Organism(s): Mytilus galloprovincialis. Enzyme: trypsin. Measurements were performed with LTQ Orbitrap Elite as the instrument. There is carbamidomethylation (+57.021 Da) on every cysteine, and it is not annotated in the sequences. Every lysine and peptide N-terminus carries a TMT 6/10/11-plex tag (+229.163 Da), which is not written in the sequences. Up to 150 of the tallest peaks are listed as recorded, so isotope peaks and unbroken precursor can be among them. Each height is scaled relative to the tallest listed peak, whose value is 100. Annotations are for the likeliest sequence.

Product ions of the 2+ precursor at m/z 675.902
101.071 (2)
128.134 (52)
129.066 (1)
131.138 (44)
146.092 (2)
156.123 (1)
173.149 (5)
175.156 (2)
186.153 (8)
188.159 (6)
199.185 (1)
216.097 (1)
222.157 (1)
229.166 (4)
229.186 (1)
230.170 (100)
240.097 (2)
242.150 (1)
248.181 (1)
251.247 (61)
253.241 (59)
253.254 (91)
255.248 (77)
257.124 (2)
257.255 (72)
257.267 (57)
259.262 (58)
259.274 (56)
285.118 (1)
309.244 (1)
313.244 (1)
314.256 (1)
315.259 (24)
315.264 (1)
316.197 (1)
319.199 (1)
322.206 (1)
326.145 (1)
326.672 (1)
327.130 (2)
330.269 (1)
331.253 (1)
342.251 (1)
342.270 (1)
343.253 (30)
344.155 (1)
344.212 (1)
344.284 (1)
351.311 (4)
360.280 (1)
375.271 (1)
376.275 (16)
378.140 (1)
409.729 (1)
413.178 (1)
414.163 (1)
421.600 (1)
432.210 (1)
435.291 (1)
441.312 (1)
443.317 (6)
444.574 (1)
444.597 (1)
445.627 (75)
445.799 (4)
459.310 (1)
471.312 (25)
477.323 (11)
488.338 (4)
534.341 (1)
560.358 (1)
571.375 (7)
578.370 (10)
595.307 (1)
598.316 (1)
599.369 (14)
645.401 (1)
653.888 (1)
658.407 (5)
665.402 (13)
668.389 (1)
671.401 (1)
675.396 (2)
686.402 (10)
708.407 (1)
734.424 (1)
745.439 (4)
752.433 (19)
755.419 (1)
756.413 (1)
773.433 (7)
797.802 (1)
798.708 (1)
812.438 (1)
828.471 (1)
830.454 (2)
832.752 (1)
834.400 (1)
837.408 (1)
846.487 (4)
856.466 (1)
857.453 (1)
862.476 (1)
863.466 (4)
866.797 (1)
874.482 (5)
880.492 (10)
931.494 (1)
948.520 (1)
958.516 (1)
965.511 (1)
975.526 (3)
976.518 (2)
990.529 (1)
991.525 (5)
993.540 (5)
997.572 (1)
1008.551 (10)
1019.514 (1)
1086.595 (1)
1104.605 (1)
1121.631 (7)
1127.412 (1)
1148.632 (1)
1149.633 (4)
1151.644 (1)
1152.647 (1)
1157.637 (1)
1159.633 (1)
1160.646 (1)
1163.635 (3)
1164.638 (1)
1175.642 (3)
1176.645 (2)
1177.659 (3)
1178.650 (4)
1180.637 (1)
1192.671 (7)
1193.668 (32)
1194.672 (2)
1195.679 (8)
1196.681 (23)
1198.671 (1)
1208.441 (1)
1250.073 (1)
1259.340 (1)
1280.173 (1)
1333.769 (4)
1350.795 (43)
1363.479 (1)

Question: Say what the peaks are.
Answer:
101.071 → imm(Q)
128.134 → tag reporter
131.138 → tag reporter
230.170 → whole tag
315.259 → a1
326.145 → QQS-H2O internal
343.253 → b1
344.155 → QQS internal
376.275 → y1
443.317 → a2
459.310 → y2-H2O
471.312 → b2
477.323 → y2
560.358 → y3-H2O
571.375 → a3
578.370 → y3
599.369 → b3
658.407 → a4
665.402 → y4
668.389 → b4-H2O
686.402 → b4
734.424 → y5-H2O
745.439 → a5
752.433 → y5
755.419 → b5-H2O
756.413 → b5-NH3
773.433 → b5
846.487 → a6
856.466 → b6-H2O
857.453 → b6-NH3
862.476 → y6-H2O
863.466 → y6-NH3
874.482 → b6
880.492 → y6
975.526 → b7
991.525 → y7-NH3
1008.551 → y7
1350.795 → prec

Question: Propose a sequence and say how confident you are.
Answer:
#1 LQQSSTTK (confident)

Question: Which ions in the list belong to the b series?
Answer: b1, b2, b3, b4, b5, b6 and b7.

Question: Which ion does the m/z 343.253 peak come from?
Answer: The ion at m/z 343.253 is b1, corresponding to the first residue (L), charge 1+.

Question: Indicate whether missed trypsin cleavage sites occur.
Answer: Count: 0.

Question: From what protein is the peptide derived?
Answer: Ribonucleoside-diphosphate reductase subunit M1 (MGAL_10B016228, A0A8B6FGC7), residues 395 to 402.